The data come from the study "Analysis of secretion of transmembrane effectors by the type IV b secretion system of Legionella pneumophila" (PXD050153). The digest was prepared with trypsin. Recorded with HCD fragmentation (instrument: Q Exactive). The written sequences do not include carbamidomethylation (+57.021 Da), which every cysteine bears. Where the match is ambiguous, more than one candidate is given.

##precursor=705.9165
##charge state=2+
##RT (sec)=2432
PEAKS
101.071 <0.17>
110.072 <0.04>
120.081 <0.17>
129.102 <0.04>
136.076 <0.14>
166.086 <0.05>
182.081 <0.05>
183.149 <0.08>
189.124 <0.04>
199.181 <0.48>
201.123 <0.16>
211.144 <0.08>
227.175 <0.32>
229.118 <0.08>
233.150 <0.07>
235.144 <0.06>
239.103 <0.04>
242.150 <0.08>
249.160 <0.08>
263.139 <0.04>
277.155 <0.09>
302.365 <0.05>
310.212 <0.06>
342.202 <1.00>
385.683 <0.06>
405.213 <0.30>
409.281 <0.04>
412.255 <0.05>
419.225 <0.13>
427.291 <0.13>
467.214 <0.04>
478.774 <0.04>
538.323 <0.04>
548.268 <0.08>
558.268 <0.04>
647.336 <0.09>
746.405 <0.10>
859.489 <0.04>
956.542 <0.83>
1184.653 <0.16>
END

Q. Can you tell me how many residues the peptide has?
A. It has 13 residues.

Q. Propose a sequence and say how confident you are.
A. LIDIPIVVESGQK (very high, 99%)

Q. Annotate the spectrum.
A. 419.225 -> y4; 548.268 -> y5 +E; 647.336 -> y6 +V; 746.405 -> y7 +V; 859.489 -> y8 +I; 956.542 -> y9 +P; 478.774 -> y9++; 1184.653 -> y11 +DI; 227.175 -> b2 +LI; 342.202 -> b3 +D; 129.102 -> y1-H2O; 199.181 -> a2; 183.149 -> IP-CO internal; 201.123 -> ID-CO internal; 211.144 -> IP internal; 229.118 -> ID internal; 310.212 -> PIV internal; 409.281 -> PIVV internal; 538.323 -> PIVVE internal; 101.071 -> imm(Q)

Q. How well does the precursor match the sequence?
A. The computed m/z is 705.9138; the error is therefore +3.9 ppm.

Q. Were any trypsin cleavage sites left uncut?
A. No, none.